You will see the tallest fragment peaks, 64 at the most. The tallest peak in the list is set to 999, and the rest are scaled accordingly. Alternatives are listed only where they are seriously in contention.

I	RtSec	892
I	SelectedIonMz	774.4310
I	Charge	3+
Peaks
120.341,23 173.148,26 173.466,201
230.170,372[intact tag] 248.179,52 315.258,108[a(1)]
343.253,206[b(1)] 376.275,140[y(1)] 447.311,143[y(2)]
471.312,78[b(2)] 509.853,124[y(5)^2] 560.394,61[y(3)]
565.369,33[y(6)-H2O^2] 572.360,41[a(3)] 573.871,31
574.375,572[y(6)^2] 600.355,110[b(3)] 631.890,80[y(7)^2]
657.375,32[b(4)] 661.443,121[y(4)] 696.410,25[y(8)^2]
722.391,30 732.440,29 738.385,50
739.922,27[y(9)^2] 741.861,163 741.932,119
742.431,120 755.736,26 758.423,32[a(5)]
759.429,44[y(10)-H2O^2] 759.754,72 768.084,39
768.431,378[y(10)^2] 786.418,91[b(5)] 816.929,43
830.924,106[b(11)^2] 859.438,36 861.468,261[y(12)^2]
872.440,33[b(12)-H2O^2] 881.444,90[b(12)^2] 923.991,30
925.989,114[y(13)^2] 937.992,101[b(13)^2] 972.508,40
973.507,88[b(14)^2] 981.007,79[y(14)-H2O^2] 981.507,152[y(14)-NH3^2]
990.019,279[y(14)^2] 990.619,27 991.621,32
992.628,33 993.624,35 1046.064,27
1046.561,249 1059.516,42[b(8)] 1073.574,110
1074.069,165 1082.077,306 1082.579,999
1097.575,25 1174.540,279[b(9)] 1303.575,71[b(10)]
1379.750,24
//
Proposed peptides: {"(+229.16)-IQEGEGSEDEK(+229.16)TIAK(+229.16)": "99%"}
Modifications: a TMT 6/10/11-plex tag on the N-terminus, a TMT 6/10/11-plex tag on K11 and a TMT 6/10/11-plex tag on K15
Molecular formula: C91[13C]12H172N21[15N]3O35
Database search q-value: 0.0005
Organism: Chaetomium thermophilum
Measured neutral mass: 2320.271 Da

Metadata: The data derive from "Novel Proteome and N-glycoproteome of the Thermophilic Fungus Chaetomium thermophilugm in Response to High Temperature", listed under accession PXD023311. Organism: Thermochaetoides thermophila. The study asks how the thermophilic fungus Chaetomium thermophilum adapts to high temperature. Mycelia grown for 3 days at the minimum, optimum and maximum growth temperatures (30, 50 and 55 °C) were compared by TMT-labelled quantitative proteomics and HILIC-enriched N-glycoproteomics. Experimental condition: strain: CGMCC 3.17990; material: mycelium; medium: CCM medium; time: 3 days growth; temperature: 30, 50 and 55 °C mixed in one TMT set; fraction: 5. Digestion protease: trypsin. MS/MS on Q Exactive Plus, fragmentation by HCD.